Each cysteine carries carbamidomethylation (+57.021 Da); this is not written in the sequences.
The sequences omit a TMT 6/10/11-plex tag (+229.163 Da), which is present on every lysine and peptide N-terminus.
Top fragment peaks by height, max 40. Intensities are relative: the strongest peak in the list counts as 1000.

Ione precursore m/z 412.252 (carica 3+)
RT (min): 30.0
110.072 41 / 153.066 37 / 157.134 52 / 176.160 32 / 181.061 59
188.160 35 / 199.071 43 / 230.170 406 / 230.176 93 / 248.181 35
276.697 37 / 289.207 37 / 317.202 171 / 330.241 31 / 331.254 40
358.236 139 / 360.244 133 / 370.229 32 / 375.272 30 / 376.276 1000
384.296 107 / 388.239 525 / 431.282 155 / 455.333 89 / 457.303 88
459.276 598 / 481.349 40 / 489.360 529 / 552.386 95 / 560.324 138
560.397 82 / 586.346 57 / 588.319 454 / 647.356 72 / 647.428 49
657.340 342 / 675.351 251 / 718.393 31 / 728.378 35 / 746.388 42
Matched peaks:
230.170	whole tag
289.207	a1
317.202	b1
360.244	a2
370.229	b2-18
376.276	y1
388.239	b2
431.282	a3
459.276	b3
489.360	y2
560.324	a4
560.397	y3
588.319	b4
647.356	a5
647.428	y4
657.340	b5-18
675.351	b5
718.393	a6
728.378	b6-18
746.388	b6
Best hit: SAAESALK [99%]
Modified residues: only the fixed ones | Formula: C48[13C]8H97N11[15N]2O17 | Monoisotopic mass: 1233.7334 Da | Cleavages seen: 7 of 7 | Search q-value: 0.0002 | From protein: Cingulin (CGN, Q9P2M7) | Residues: 1163-1170 | Neutral mass: 1233.734 Da | Order taken from the database: none

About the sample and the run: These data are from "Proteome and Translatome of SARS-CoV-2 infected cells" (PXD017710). Biological source: Homo sapiens. The sample: run type: fraction series; material: cells; fraction: 3. Cleavage enzyme: trypsin. Acquisition: HCD on Q Exactive HF.